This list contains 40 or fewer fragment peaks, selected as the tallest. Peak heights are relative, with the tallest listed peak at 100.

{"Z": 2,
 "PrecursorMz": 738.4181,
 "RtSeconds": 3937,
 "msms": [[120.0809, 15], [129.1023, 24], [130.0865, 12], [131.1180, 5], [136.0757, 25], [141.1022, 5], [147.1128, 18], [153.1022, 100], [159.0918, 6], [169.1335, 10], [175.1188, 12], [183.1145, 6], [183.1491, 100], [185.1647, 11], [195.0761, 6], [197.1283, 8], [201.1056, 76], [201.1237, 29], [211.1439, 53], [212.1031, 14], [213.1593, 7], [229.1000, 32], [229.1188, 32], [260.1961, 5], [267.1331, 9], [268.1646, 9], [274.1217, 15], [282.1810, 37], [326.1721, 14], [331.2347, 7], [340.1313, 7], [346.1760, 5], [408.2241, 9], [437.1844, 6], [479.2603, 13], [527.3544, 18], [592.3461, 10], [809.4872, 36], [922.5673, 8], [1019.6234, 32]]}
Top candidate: VEPMPIAPNPVAIK
Confidence: 99%
Chemical formula: C68H114N16O18S
Calculated monoisotopic mass: 1474.8218 Da
Error: -0.1 ppm
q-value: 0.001
Observed mass: 1474.822 Da
Order not fixed by the main ion series: V1-E2, A7-N9, P10-V11
Annotated peaks: 129.1023 (y1-H2O) | 130.0865 (y1-NH3) | 147.1128 (y1) | 201.1237 (a2) | 229.1188 (b2) | 260.1961 (y2) | 268.1646 (internal PVA) | 282.1810 (internal PIA) | 326.1721 (b3) | 331.2347 (y3) | 408.2241 (internal PNPV) | 479.2603 (internal PNPVA) | 527.3544 (y5) | 592.3461 (internal PNPVAI) | 809.4872 (y8) | 922.5673 (y9) | 1019.6234 (y10)

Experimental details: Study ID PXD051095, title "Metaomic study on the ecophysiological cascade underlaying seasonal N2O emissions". Experimental condition: organism: wastewater treatment plant microbial community; extract: total protein, tryptic peptides. Proteins were digested with trypsin. These are HCD spectra acquired on Q Exactive Plus.